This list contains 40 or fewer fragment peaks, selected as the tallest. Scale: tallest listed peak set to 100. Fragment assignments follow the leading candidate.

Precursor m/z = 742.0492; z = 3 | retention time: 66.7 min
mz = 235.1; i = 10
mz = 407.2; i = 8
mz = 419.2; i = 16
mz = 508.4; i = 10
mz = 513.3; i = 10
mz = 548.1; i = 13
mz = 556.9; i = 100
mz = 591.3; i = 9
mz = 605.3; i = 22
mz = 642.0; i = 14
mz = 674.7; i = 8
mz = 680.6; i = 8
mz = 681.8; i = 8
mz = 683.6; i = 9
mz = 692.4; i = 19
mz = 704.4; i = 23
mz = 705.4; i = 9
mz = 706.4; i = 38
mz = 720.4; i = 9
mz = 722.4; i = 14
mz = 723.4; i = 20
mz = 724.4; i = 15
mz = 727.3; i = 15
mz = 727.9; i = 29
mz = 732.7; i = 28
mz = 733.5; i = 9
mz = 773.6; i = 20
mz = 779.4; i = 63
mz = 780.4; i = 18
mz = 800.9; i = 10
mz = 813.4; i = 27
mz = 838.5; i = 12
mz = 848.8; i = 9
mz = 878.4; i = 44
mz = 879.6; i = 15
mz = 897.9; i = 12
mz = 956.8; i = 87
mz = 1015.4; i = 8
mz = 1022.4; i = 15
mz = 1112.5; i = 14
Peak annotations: 813.4 is y8, 407.2 is y8(2+), 722.4 is b7, 548.1 is b10(2+), 706.4 is b13(2+), 556.9 is y11-H2O(2+), 674.7 is y19-NH3(3+), 419.2 is b4-H2O, 704.4 is b7-H2O, 705.4 is b7-H2O iso1
Best candidate: SVLHPMGWDAFGLPAENAALK - uncertain
Observed mass: 2223.126 Da

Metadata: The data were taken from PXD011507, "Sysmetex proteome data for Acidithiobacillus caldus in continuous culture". The sample material stems from Acidithiobacillus caldus. Conditions of this sample: strain: DSM 8584; genome: GCF_000175575.2; setting: axenic continuous culture, 38 °C; medium: Mackintosh basal salt medium with 5 mM potassium tetrathionate, pH 2.0. The digestion used trypsin. Data were collected with CID fragmentation on LTQ Orbitrap Elite. The fragment scans are low resolution (about ±0.5 m/z).